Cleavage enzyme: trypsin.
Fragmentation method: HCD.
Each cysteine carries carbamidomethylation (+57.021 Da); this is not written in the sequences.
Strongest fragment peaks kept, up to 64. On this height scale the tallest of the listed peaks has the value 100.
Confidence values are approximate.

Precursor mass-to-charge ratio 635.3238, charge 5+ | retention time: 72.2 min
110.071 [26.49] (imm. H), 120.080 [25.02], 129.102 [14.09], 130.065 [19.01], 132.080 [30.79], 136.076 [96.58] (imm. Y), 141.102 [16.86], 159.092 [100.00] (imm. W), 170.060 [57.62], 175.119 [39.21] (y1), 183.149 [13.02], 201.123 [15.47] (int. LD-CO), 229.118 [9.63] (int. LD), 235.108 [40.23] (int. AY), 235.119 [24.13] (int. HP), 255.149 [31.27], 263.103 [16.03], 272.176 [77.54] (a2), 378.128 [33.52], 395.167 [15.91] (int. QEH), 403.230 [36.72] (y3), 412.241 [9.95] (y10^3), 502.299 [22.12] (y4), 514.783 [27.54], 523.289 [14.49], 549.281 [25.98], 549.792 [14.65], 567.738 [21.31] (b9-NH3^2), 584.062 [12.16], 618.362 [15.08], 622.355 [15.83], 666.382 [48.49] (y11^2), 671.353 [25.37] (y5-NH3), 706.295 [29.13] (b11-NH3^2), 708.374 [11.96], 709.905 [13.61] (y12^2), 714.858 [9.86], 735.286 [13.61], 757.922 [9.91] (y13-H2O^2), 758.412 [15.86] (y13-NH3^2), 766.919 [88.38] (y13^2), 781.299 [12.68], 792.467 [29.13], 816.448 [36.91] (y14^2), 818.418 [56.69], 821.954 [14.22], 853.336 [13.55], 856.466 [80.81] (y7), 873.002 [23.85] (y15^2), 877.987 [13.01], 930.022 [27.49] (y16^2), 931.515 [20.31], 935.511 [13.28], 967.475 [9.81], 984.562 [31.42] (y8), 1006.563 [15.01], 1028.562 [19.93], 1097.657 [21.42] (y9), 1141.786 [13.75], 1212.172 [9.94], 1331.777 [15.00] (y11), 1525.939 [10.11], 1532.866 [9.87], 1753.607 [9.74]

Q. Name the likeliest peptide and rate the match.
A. WIQEHPECAYNLVNSPHLKPAWVLDR
ID confidence: 0.99
Lower-ranked matches: nothing close

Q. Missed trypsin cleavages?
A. Missed sites: 0.

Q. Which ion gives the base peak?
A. The ion observed at m/z 159.092 is imm. W. It represents the immonium ion of tryptophan.

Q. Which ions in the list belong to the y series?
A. y1, y3, y4, y7, y8, y9, y10, y11, y12, y13, y14, y15 and y16.